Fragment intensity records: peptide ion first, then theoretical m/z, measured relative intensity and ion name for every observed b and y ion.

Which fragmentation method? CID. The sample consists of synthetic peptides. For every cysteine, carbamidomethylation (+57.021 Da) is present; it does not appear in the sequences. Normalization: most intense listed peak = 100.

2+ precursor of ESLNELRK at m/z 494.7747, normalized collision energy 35
303.214; 25% "y2"
330.166; 12% "b3"
386.737; 50% "y6^2+"
416.298; 38% "y3"
430.253; 100% "y7^2+"
545.341; 25% "y4"
659.383; 50% "y5"
772.468; 12% "y6"
842.437; 38% "b7"

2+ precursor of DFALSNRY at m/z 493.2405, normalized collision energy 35
182.081; 11% "y1"
263.103; 35% "b2"
334.140; 56% "b3"
338.182; 2% "y2"
362.193; 3% "y6^2+"
402.704; 10% "b7^2+"
435.727; 2% "y7^2+"
447.224; 45% "b4"
452.225; 17% "y3"
534.256; 10% "b5"
539.257; 100% "y4"
652.341; 48% "y5"
723.378; 51% "y6"
804.400; 16% "b7"

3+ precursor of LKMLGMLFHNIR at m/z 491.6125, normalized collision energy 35
242.186; 12% "b2"
270.156; 5% "y4^2+"
288.203; 2% "y2"
343.690; 5% "y5^2+"
373.227; 5% "b3"
400.232; 2% "y6^2+"
402.246; 7% "y3"
539.305; 12% "y4"
550.805; 30% "y9^2+"
616.326; 100% "y10^2+"
680.373; 14% "y11^2+"
686.373; 12% "y5"
799.457; 5% "y6"
987.519; 2% "y8"

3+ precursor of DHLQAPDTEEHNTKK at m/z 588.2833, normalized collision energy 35
253.093; 37% "b2"
314.182; 3% "y5^2+"
366.177; 20% "b3"
376.255; 2% "y3"
378.704; 4% "y6^2+"
439.704; 1% "b8^2+"
490.298; 5% "y4"
494.236; 53% "b4"
551.262; 8% "y9^2+"
565.273; 17% "b5"
568.746; 3% "b10^2+"
599.789; 15% "y10^2+"
627.357; 6% "y5"
635.307; 31% "y11^2+"
637.276; 3% "b11^2+"
694.297; 3% "b12^2+"
699.336; 34% "y12^2+"
744.821; 6% "b13^2+"
756.400; 100% "y6"
777.353; 13% "b7"
808.869; 25% "b14^2+"
878.400; 1% "b8"
885.442; 2% "y7"
986.490; 2% "y8"
1007.443; 3% "b9"
1136.485; 2% "b10"
1198.570; 4% "y10"
1269.607; 1% "y11"

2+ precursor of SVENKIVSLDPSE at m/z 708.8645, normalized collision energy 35
235.092; 7% "y2"
316.150; 3% "b3"
332.145; 21% "y3"
385.724; 2% "b7^2+"
429.240; 5% "b8^2+"
430.193; 4% "b4"
447.172; 58% "y4"
485.782; 3% "b9^2+"
494.271; 2% "y9^2+"
543.295; 4% "b10^2+"
551.293; 4% "y10^2+"
558.288; 7% "b5"
560.256; 8% "y5"
591.822; 2% "b11^2+"
615.814; 11% "y11^2+"
635.338; 6% "b12^2+"
647.288; 50% "y6"
665.348; 9% "y12^2+"
671.372; 22% "b6"
746.357; 11% "y7"
770.441; 60% "b7"
857.473; 9% "b8"
859.441; 7% "y8"
970.557; 100% "b9"
987.536; 2% "y9"
1085.584; 35% "b10"
1101.579; 6% "y10"
1230.621; 1% "y11"

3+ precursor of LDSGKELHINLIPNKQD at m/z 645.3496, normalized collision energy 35
229.118; 4% "b2"
251.137; 1% "b5^2+"
262.103; 4% "y2"
301.151; 2% "y5^2+"
316.150; 1% "b3"
390.198; 4% "y3"
440.730; 14% "b8^2+"
497.272; 15% "b9^2+"
501.267; 3% "b5"
504.241; 3% "y4"
527.798; 3% "y9^2+"
554.293; 35% "b10^2+"
601.294; 100% "y5"
610.835; 32% "b11^2+"
630.309; 12% "b6"
652.870; 9% "y11^2+"
667.377; 29% "b12^2+"
714.378; 18% "y6"
715.904; 4% "b13^2+"
717.391; 5% "y12^2+"
743.393; 5% "b7"
772.925; 5% "b14^2+"
781.438; 5% "y13^2+"
809.949; 3% "y14^2+"
827.462; 7% "y7"
836.973; 46% "b15^2+"
853.465; 12% "y15^2+"
880.452; 18% "b8"
901.002; 5% "b16^2+"
910.979; 3% "y16^2+"
941.505; 13% "y8"
993.536; 6% "b9"
1054.589; 5% "y9"
1107.579; 2% "b10"
1220.663; 3% "b11"
1333.747; 14% "b12"

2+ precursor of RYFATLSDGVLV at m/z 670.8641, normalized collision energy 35
231.170; 16% "y2"
467.240; 2% "b3"
502.287; 2% "y5"
506.248; 5% "b9^2+"
538.277; 5% "b4"
555.783; 59% "b10^2+"
589.319; 10% "y6"
612.325; 100% "b11^2+"
639.325; 10% "b5"
702.403; 3% "y7"
752.409; 18% "b6"
803.451; 3% "y8"
839.441; 8% "b7"
874.488; 1% "y9"
954.468; 4% "b8"
1011.489; 9% "b9"
1110.558; 83% "b10"
1223.642; 3% "b11"

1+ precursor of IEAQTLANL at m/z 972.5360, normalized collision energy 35
430.266; 2% "y4"
442.230; 4% "b4"
531.314; 10% "y5"
543.277; 15% "b5"
656.361; 56% "b6"
659.372; 5% "y6"
727.398; 53% "b7"
730.409; 14% "y7"
841.441; 100% "b8"
859.452; 16% "y8"

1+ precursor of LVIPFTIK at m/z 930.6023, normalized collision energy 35
326.244; 1% "b3"
361.245; 5% "y3"
508.313; 2% "y4"
570.365; 1% "b5"
605.366; 100% "y5"
671.413; 23% "b6"
718.450; 17% "y6"
784.497; 7% "b7"
817.518; 2% "y7"

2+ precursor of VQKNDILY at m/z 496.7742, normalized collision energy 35
182.081; 42% "y1"
228.134; 24% "b2"
295.165; 43% "y2"
349.695; 15% "b6^2+"
356.229; 1% "b3"
406.237; 72% "b7^2+"
408.249; 2% "y3"
447.240; 11% "y7^2+"
470.272; 3% "b4"
585.299; 12% "b5"
637.319; 2% "y5"
698.383; 79% "b6"
765.414; 73% "y6"
811.467; 100% "b7"
893.473; 7% "y7"

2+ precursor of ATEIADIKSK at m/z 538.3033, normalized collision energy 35
173.092; 8% "b2"
234.145; 8% "y2"
302.135; 24% "b3"
331.198; 4% "y6^2+"
362.240; 10% "y3"
387.740; 12% "y7^2+"
415.219; 18% "b4"
452.261; 36% "y8^2+"
465.251; 4% "b9^2+"
475.324; 46% "y4"
486.256; 8% "b5"
502.785; 32% "y9^2+"
590.351; 38% "y5"
601.283; 20% "b6"
661.388; 100% "y6"
714.367; 8% "b7"
774.472; 54% "y7"
903.515; 32% "y8"
929.494; 4% "b9"

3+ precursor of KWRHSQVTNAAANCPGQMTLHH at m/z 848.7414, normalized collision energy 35
293.136; 2% "y2"
406.220; 3% "y3"
412.198; 1% "y7^2+"
460.724; 3% "y8^2+"
461.754; 3% "b7^2+"
471.283; 3% "b3"
507.267; 5% "y4"
512.278; 5% "b8^2+"
540.739; 7% "y9^2+"
569.299; 8% "b9^2+"
597.761; 7% "y10^2+"
604.818; 16% "b10^2+"
608.342; 4% "b4"
633.279; 7% "y11^2+"
638.308; 12% "y5"
640.336; 36% "b11^2+"
668.798; 8% "y12^2+"
675.855; 32% "b12^2+"
695.374; 4% "b5"
704.316; 2% "y13^2+"
732.876; 36% "b13^2+"
761.338; 4% "y14^2+"
766.366; 6% "y6"
811.862; 12% "y15^2+"
812.892; 100% "b14^2+"
823.432; 13% "b6"
861.396; 3% "y16^2+"
889.929; 10% "b16^2+"
920.441; 83% "y8"
922.501; 13% "b7"
925.425; 2% "y17^2+"
953.958; 12% "b17^2+"
968.941; 2% "y18^2+"
1019.478; 14% "b18^2+"
1023.548; 3% "b8"
1037.471; 4% "y19^2+"
1070.002; 10% "b19^2+"
1080.471; 17% "y9"
1115.521; 3% "y20^2+"
1126.544; 28% "b20^2+"
1137.591; 3% "b9"
1194.514; 73% "y10"
1208.628; 8% "b10"
1265.551; 22% "y11"
1279.665; 5% "b11"
1336.589; 7% "y12"
1350.703; 4% "b12"
1407.626; 2% "y13"
1464.745; 3% "b13"

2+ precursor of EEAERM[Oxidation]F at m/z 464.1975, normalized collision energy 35
166.086; 85% "y1"
259.092; 21% "b2"
313.122; 46% "y2"
330.130; 6% "b3"
335.155; 87% "y5^2+"
381.658; 56% "b6^2+"
399.676; 10% "y6^2+"
459.172; 27% "b4"
469.223; 100% "y3"
598.265; 62% "y4"
615.273; 10% "b5"
669.302; 67% "y5"
762.309; 21% "b6"
798.345; 17% "y6"

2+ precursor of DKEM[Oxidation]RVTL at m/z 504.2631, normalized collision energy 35
233.150; 19% "y2"
244.129; 17% "b2"
244.663; 4% "y4^2+"
260.607; 2% "b4^2+"
318.181; 2% "y5^2+"
332.218; 4% "y3"
338.658; 4% "b5^2+"
373.172; 25% "b3"
382.702; 2% "y6^2+"
388.192; 13% "b6^2+"
438.716; 82% "b7^2+"
446.750; 100% "y7^2+"
488.319; 13% "y4"
520.207; 2% "b4"
635.354; 33% "y5"
676.308; 5% "b5"
764.397; 66% "y6"
775.377; 29% "b6"
876.424; 3% "b7"